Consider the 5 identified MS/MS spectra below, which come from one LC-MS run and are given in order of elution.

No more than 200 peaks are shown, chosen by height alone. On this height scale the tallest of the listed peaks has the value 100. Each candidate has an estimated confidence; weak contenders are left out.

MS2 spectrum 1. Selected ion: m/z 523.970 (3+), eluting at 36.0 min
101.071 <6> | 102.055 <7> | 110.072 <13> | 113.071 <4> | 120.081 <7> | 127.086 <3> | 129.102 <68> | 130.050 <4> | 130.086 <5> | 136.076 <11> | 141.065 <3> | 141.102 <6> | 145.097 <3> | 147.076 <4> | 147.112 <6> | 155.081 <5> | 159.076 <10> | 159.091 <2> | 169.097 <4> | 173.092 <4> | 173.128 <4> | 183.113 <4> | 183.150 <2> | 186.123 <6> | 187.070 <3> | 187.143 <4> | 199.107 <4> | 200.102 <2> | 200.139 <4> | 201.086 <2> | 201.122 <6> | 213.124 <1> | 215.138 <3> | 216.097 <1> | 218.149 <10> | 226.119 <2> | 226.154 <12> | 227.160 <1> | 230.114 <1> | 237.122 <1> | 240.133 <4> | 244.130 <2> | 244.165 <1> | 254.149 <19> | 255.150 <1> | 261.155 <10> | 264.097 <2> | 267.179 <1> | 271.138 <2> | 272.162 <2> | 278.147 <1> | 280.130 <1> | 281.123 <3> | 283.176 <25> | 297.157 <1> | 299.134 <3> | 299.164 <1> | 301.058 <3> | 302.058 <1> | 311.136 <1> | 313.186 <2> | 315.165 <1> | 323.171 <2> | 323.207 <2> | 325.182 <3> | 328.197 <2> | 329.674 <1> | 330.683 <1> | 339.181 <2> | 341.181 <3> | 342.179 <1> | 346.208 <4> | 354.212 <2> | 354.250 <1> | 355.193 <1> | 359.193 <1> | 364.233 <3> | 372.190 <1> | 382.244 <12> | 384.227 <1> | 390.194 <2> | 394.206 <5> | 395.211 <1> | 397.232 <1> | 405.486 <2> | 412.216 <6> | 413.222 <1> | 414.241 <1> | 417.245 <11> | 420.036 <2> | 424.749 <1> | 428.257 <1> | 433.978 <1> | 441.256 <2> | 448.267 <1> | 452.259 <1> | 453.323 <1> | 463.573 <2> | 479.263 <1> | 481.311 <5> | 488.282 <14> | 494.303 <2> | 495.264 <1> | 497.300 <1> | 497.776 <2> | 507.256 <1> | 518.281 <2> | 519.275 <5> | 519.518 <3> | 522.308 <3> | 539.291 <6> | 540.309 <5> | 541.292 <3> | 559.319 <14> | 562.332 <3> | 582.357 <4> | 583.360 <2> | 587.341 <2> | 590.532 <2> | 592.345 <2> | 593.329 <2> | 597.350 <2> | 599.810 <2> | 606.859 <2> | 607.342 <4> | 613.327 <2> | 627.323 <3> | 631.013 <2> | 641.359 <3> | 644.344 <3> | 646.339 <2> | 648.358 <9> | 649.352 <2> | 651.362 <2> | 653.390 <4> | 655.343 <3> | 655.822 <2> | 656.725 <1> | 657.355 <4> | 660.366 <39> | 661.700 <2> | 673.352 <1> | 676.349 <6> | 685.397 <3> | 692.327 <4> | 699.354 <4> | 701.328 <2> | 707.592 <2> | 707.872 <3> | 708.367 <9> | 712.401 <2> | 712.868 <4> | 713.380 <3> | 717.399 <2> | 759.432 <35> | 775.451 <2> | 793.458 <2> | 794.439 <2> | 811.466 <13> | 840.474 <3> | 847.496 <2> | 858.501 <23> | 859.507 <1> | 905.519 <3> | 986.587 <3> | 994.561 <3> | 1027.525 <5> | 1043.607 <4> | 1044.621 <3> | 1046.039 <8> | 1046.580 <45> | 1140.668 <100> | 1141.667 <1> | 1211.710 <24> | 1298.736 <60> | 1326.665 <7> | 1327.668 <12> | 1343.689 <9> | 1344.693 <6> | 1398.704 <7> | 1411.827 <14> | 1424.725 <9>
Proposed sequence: GTISAPGKVVTAAAQAK
Probability correct: 0.99
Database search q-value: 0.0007
Protein's organism: Homo sapiens
Annotation:
1140.668: y12
129.102: y1-H2O
1298.736: y14
660.366: y7
759.432: y8
283.176: int PGK
1211.710: y13
858.501: y9
254.149: b3-H2O
1411.827: y15
488.282: y5
559.319: y6
811.466: b9
382.244: int PGKV
417.245: y4
218.149: y2
159.076: b2
186.123: int GK
147.112: y1
101.071: imm Q
141.102: int AP-CO
412.216: b5-H2O
201.122: y2-NH3
481.311: int PGKVV
130.086: y1-NH3
155.081: int PG
1043.607: y11
582.357: int PGKVVT
169.097: int AP
187.143: int TI-CO
200.139: y2-H2O
346.208: y3
173.092: int TA
641.359: y14-NH3++
215.138: int TI
141.065: b2-H2O
562.332: y12-NH3++
145.097: int TA-CO
994.561: b11-NH3
986.587: y10
341.181: b4-H2O
522.308: y11++
127.086: int PG-CO
226.119: int APG
354.212: int APGK
271.138: int AAQ
497.776: b11-NH3++
712.401: b8
793.458: b9-H2O
272.162: b3
597.350: y13-H2O++
328.197: y3-H2O
794.439: b9-NH3
244.130: int TAA
200.102: int AQ
583.360: int PGKVVT iso1
859.507: y9 iso1
315.165: int TAAA
330.683: y7++
359.193: b4
397.232: b9-H2O++
244.165: a3
413.222: b5-H2O iso1
1141.667: y12 iso1
255.150: b3-H2O iso1

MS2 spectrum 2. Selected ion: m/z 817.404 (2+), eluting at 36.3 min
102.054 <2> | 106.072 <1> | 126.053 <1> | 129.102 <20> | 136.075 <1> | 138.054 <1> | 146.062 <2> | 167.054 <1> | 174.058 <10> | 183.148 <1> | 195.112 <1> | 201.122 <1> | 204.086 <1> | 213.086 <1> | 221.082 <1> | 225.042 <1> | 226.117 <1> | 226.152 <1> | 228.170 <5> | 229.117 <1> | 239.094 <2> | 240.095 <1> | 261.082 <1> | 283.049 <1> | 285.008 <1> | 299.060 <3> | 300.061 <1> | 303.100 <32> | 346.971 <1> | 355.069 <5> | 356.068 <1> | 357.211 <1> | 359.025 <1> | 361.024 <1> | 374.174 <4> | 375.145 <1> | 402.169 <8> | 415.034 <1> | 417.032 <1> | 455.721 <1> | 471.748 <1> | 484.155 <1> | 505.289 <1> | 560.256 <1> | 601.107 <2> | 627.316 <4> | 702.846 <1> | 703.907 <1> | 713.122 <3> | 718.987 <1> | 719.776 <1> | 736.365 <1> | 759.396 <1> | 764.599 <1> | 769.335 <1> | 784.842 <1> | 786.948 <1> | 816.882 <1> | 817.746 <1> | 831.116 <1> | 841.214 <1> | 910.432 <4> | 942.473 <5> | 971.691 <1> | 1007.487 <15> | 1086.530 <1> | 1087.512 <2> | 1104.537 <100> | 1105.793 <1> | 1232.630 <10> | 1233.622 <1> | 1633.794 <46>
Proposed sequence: [Acetyl]-MEVKPPPGRPQPDSG
Probability correct: 0.90
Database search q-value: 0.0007
Annotation:
1104.537: y11
1633.794: prec
303.100: b2
1007.487: y10
174.058: b1
1232.630: y12
402.169: b3
228.170: int VK
910.432: y9
627.316: b5
374.174: a3
102.054: imm E
146.062: a1
1087.512: y11-NH3
375.145: y4
736.365: b13++
201.122: int EV-CO
1086.530: y11-H2O
505.289: int PPPGR
455.721: y9++
357.211: int EVK
226.152: int KP
229.117: int EV
213.086: int PD
226.117: int PQ
195.112: int PP

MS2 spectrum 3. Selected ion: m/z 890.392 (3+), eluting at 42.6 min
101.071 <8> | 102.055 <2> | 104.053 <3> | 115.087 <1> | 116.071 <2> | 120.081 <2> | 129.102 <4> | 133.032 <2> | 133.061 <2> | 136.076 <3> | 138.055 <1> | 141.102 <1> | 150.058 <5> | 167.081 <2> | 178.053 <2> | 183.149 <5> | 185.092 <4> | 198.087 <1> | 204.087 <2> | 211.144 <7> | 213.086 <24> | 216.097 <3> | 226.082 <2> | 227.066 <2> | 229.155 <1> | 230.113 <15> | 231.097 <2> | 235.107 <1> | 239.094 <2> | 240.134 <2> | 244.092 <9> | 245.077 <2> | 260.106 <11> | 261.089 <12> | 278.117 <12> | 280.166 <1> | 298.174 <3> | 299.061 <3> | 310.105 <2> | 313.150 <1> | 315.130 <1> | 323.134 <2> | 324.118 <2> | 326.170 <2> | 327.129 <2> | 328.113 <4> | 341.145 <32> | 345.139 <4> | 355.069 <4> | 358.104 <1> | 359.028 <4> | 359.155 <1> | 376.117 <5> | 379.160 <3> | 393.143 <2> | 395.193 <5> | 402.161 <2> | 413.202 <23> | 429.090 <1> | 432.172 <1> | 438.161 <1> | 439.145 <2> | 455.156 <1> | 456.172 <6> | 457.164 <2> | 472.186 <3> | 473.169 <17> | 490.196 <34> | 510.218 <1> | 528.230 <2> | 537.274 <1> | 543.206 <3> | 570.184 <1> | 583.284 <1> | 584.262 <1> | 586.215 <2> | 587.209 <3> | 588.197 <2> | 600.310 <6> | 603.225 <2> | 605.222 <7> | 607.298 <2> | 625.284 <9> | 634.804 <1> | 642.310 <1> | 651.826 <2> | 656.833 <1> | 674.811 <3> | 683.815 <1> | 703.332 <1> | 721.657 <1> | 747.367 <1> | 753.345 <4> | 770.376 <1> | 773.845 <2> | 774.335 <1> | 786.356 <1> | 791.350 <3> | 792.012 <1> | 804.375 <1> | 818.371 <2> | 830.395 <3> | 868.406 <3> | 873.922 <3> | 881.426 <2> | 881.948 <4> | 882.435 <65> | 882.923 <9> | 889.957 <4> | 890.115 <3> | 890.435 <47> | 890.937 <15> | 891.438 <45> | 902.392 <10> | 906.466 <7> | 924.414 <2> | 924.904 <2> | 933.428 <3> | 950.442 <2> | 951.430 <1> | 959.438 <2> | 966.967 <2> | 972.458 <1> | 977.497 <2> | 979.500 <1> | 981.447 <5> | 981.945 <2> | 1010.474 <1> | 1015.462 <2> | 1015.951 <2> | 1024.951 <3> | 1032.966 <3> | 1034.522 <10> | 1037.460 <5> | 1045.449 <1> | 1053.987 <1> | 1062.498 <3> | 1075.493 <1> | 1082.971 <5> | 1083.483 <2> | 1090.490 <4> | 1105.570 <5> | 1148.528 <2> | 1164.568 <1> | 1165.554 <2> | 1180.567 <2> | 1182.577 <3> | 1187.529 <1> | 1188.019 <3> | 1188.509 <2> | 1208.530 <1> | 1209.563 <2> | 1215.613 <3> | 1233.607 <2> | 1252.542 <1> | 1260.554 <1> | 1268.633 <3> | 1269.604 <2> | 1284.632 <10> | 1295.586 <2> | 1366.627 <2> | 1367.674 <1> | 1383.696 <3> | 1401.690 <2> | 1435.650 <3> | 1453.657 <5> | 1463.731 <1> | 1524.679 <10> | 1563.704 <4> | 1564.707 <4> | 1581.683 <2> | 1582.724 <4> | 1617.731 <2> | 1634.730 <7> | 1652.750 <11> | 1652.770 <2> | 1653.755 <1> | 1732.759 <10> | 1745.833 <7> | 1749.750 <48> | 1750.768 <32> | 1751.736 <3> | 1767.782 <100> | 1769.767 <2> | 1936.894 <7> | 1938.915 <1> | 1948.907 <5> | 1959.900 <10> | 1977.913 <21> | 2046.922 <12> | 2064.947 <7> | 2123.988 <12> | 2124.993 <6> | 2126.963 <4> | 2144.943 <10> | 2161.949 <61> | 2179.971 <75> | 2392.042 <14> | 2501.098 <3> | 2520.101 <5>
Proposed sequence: QDTEEKSRSFSASQADPLSDPDQM
Probability correct: 0.90
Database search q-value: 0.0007
Protein's organism: Homo sapiens
Annotation:
1767.782: b16
2179.971: b20
2161.949: b20-H2O
490.196: y4
341.145: int PDQ
213.086: int DP
413.202: int DPLS
1977.913: b18
473.169: y4-NH3
2392.042: b22
2046.922: b19-H2O
261.089: y2-NH3
278.117: y2
260.106: y2-H2O
1652.750: b15
1959.900: b18-H2O
902.392: y8
625.284: int PLSDPD
244.092: b2
101.071: a1
2064.947: b19
1634.730: b15-H2O
211.144: int PL
605.222: y5
456.172: b4-H2O
150.058: y1
183.149: int PL-CO
1453.657: b13
2520.101: b23
376.117: y3-NH3
328.113: b3-NH3
345.139: b3
1090.490: b20++
185.092: int DP-CO
1563.704: b14-H2O
1564.707: b14-H2O iso1
216.097: a2
472.186: y4-H2O
1188.019: b22-NH3++
587.209: y5-H2O
1435.650: b13-H2O
104.053: imm M
674.811: b12-H2O++
298.174: int PLS
588.197: y5-NH3
818.371: b15-NH3++
226.082: b2-H2O
326.170: int DPL
1295.586: b11
393.143: y3
603.225: b5
227.066: b2-NH3
231.097: int TE
1366.627: b12
402.161: int SQAD
327.129: b3-H2O
102.055: imm E
120.081: imm F
1653.755: b15 iso1
1260.554: b23++
683.815: b12++
315.130: int QAD
1187.529: b22-H2O++
280.166: int PLS-H2O
235.107: int SF

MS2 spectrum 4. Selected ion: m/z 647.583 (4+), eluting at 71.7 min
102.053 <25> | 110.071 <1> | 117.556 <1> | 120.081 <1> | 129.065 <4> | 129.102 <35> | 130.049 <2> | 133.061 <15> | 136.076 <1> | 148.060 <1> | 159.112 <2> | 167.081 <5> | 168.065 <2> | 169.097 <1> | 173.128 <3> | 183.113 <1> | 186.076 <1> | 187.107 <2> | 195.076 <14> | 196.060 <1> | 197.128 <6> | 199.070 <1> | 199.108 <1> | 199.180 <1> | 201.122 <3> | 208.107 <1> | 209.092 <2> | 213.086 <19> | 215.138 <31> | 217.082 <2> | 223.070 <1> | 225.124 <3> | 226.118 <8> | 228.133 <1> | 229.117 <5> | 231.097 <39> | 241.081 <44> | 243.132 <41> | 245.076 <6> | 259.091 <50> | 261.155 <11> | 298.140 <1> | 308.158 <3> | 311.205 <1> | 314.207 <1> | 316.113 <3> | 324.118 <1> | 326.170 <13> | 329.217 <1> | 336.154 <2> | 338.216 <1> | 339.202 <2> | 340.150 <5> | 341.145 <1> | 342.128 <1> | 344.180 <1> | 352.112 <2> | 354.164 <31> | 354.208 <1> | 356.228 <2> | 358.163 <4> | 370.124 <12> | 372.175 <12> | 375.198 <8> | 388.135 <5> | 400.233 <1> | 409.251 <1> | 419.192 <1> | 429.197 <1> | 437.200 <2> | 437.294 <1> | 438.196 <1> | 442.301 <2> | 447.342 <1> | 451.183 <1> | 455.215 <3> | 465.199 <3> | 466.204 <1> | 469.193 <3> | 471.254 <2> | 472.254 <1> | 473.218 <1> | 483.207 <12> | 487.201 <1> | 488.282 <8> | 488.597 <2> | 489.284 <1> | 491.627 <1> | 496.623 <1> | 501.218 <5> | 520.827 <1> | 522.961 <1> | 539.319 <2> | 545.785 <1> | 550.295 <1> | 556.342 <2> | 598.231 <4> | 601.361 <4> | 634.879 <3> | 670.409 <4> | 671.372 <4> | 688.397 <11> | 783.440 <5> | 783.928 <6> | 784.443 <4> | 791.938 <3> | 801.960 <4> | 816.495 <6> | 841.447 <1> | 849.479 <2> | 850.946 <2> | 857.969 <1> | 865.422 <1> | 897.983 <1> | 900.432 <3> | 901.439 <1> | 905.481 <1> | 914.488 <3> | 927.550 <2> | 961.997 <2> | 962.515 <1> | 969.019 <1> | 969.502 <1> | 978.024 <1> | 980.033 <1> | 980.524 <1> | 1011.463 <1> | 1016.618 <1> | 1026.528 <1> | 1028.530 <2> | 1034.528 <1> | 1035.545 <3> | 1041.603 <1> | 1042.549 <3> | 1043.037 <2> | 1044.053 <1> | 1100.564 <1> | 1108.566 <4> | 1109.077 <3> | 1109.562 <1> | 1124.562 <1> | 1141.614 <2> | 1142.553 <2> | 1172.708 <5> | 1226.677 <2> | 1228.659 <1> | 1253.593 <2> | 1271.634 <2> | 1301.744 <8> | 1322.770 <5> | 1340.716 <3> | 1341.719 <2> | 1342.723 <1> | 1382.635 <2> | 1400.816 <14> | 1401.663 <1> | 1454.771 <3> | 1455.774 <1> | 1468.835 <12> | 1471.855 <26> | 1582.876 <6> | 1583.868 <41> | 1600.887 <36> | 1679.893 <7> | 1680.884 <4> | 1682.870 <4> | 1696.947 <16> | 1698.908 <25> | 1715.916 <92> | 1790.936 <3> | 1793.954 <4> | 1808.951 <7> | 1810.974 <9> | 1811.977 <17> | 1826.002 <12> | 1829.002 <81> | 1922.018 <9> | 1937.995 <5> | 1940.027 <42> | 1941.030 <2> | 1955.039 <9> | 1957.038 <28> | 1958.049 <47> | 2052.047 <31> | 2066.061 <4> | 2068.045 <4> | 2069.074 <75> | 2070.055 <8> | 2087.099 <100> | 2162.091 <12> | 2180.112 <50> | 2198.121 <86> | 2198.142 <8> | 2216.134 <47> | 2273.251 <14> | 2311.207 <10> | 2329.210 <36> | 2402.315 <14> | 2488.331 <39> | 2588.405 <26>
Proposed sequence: EELEEELDEAVERSLKSILNKN
Probability correct: 0.99
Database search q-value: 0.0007
Protein's organism: Homo sapiens
Annotation:
2087.099: y18
1715.916: y15
2198.121: y19-H2O
1829.002: y16
2069.074: y18-H2O
259.091: b2
2216.134: y19
1958.049: y17
241.081: b2-H2O
1940.027: y17-H2O
1583.868: y14-NH3
243.132: int EL
231.097: a2
1600.887: y14
2329.210: y20
215.138: int EL-CO
354.164: b3-H2O
1471.855: y13
1698.908: y15-NH3
102.053: a1
1811.977: y16-NH3
133.061: y1
1400.816: y12
372.175: b3
483.207: b4-H2O
370.124: int EEE-H2O
261.155: y2
688.397: y6
2311.207: y20-H2O
1301.744: y11
488.282: y4
375.198: y3
1582.876: y14-H2O
816.495: y7
245.076: int DE
229.117: int LD
388.135: int EEE
1172.708: y10
501.218: b4
671.372: y6-NH3
1108.566: y19++
601.361: y5
1035.545: y18-NH3++
1109.077: y19++ iso1
201.122: int SL
316.113: int DEA
173.128: int SL-CO
225.124: int EL-H2O
791.938: y14-H2O++
471.254: y4-NH3
356.228: int LNK
217.082: int DE-CO
1941.030: y17-H2O iso1
442.301: int LKSI
1044.053: y18++
228.133: int LN
314.207: int SIL
429.197: int LDEA
487.201: int EELD
183.113: int SL-H2O
344.180: a3
400.233: y7-NH3++
329.217: int SLK
311.205: int SLK-H2O
472.254: y4-NH3 iso1
489.284: y4 iso1

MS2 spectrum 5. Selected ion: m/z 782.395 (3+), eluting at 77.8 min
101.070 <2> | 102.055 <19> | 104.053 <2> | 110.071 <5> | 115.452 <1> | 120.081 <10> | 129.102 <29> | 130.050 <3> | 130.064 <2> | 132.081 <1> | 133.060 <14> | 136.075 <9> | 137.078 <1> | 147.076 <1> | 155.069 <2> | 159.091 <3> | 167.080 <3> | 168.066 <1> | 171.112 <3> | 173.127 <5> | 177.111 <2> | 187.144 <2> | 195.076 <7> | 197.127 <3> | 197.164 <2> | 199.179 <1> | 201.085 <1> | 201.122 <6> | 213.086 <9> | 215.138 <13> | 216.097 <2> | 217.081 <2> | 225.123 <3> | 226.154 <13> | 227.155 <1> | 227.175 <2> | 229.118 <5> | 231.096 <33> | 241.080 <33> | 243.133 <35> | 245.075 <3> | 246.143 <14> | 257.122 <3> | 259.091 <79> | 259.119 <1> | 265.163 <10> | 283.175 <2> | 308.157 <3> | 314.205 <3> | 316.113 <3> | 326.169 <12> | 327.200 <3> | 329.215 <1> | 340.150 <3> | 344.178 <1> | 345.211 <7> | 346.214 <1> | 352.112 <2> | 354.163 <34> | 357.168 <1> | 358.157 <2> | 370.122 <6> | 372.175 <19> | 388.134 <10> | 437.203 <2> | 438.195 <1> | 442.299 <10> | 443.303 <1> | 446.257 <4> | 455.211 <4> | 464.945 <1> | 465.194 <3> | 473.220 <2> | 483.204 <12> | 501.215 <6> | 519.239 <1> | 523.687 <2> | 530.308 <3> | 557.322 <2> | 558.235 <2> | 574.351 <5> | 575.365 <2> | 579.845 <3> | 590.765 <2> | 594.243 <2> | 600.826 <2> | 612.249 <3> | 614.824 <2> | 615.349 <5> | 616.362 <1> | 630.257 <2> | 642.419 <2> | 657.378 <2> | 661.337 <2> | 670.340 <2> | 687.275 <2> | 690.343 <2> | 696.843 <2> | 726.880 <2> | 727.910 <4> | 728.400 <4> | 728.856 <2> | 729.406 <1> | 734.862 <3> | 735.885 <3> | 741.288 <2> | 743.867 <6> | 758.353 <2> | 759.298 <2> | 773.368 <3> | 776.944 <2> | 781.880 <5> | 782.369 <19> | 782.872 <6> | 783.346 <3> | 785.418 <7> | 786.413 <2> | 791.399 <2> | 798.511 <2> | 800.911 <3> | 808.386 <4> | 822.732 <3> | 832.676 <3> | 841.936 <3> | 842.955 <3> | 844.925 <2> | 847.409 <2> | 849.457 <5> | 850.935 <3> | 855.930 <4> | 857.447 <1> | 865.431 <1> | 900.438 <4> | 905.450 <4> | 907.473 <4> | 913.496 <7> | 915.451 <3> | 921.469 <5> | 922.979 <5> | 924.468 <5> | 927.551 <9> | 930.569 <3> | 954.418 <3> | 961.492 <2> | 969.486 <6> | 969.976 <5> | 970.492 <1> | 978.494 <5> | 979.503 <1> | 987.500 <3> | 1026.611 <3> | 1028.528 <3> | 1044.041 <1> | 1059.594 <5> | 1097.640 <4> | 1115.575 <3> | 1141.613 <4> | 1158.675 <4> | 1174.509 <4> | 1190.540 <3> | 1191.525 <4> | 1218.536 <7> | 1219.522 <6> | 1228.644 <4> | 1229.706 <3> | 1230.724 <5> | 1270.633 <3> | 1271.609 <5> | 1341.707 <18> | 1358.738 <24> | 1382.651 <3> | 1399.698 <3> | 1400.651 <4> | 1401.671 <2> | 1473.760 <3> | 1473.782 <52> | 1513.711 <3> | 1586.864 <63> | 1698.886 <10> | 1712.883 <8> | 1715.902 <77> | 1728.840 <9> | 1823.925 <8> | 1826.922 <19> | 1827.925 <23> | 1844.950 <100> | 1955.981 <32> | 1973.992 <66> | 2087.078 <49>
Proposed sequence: EELEEELDEAVERSLKSILN
Probability correct: 0.99
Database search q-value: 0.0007
Protein's organism: Homo sapiens
Annotation:
1844.950: y16
259.091: b2
1715.902: y15
1973.992: y17
1586.864: y14
1473.782: y13
2087.078: y18
243.133: int EL
354.163: b3-H2O
241.080: b2-H2O
231.096: a2
1955.981: y17-H2O
1827.925: y16-NH3
372.175: b3
1826.922: y16-H2O
102.055: a1
133.060: y1
246.143: y2
215.138: int EL-CO
483.204: b4-H2O
442.299: int LKSI
1698.886: y15-NH3
388.134: int EEE
785.418: y14-NH3++
201.122: int SL
370.122: int EEE-H2O
501.215: b4
978.494: y17-H2O++
173.127: int SL-CO
574.351: y5
922.979: y16++
849.457: y15-H2O++
229.118: y2-NH3
446.257: y4
1158.675: y10
612.249: b5-H2O
1229.706: y11
930.569: y8
579.845: y10++
245.075: int DE
314.205: int SIL
316.113: int DEA
171.112: int AV
530.308: y9++
225.123: int EL-H2O
987.500: y17++
340.150: int ELD-H2O
358.157: int ELD
759.298: b6
473.220: a4
630.257: b5
227.175: int IL
741.288: b6-H2O
217.081: int DE-CO
557.322: y5-NH3
344.178: a3
199.179: int IL-CO
329.215: int SLK
201.085: int EA
1044.041: y18++
443.303: int LKSI iso1

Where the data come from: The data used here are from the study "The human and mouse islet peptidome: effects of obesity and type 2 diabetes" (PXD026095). The study covers Homo sapiens and Mus musculus. Which protease was used? None; the peptides were measured undigested. Instrument | Q Exactive.